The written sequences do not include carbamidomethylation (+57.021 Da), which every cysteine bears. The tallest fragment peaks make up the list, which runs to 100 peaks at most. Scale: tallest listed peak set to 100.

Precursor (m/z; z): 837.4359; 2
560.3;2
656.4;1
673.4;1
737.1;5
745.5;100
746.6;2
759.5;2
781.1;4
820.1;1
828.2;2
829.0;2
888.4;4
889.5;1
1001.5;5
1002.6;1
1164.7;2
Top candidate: IAPNNYIEAQNWLK (95%)
Measured neutral mass: 1672.857 Da; Residues the ladder does not order: P3-Y6, A9-Q10, N11-K14
Peak identities: 560.3 (y4), 673.4 (b6), 745.5 (y12²⁺), 759.5 (y6), 781.1 (y13²⁺), 888.4 (y7), 889.5 (y7 isotope), 1001.5 (y8), 1002.6 (y8 isotope)

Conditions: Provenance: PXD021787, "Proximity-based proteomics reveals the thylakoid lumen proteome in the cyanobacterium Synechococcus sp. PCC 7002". The study's record names Synechococcus sp. and Picosynechococcus sp. PCC 7002. For digestion, trypsin was used. Instrument used: Q Exactive HF-X. Fragments were measured at unit resolution, so match them within 0.5 m/z.